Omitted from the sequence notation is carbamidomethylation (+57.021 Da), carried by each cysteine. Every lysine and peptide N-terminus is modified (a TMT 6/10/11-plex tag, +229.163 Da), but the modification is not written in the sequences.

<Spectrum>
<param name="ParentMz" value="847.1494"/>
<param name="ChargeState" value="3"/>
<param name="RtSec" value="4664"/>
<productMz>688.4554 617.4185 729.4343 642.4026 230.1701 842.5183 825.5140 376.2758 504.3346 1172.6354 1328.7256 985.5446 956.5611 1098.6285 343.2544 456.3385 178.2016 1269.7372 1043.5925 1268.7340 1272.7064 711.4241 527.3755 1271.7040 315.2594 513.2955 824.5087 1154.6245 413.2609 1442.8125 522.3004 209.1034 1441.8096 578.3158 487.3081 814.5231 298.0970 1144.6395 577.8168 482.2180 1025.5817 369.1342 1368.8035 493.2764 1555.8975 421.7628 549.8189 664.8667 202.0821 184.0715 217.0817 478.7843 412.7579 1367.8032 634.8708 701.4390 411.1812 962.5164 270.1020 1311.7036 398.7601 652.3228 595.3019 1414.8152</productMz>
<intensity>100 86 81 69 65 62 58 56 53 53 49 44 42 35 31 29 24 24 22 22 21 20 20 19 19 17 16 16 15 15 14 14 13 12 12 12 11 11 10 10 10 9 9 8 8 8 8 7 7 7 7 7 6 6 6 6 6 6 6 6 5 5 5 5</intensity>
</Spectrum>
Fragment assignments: 184.0715 -> internal-NS-H2O, 202.0821 -> internal-NS, 209.1034 -> internal-HA, 217.0817 -> internal-SE, 230.1701 -> tag ion, 270.1020 -> internal-CH-CO, 298.0970 -> internal-CH, 315.2594 -> a(1), 343.2544 -> b(1), 369.1342 -> internal-CHA, 376.2758 -> y(1), 411.1812 -> internal-LCH, 413.2609 -> y(5)++, 456.3385 -> b(2), 482.2180 -> internal-LCHA, 487.3081 -> y(2)-NH3, 493.2764 -> y(6)++, 504.3346 -> y(2), 527.3755 -> b(3), 549.8189 -> y(7)++, 617.4185 -> y(3), 634.8708 -> y(9)++, 642.4026 -> b(4), 688.4554 -> y(4), 701.4390 -> a(5), 711.4241 -> b(5)-H2O, 729.4343 -> b(5), 814.5231 -> a(6), 824.5087 -> b(6)-H2O, 825.5140 -> y(5), 842.5183 -> b(6), 956.5611 -> b(7), 985.5446 -> y(6), 1025.5817 -> b(8)-H2O, 1043.5925 -> b(8), 1098.6285 -> y(7), 1144.6395 -> a(9), 1154.6245 -> b(9)-H2O, 1172.6354 -> b(9), 1268.7340 -> y(9), 1269.7372 -> y(9) isotope, 1271.7040 -> b(10), 1272.7064 -> b(10) isotope, 1311.7036 -> b(11)-NH3, 1328.7256 -> b(11), 1367.8032 -> y(10), 1368.8035 -> y(10) isotope, 1441.8096 -> b(12), 1442.8125 -> b(12) isotope
Possible sequences:
1. ILADSINSEVGILCHALQK (0.99)
PTMs: only the fixed ones | Elemental formula: C106[13C]8H193N27[15N]2O33S | Calculated monoisotopic mass: 2538.4245 Da | Cleavages seen: 18 of 18 | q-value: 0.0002 | Species: Mus musculus | Precursor neutral mass: 2538.426 Da | Order taken from the database: none

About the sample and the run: Biological source: Mus musculus. Recorded for this sample: run type: fraction series; material: liver; genotype: Hlcs floxed; time: 24 h fasted; tmt mix: eGFP-injected control and iCre-injected Hlcs liver knockout; fraction: 12. Enzymatic digestion was performed using trypsin. Instrument and fragmentation method: Orbitrap Fusion Lumos, HCD.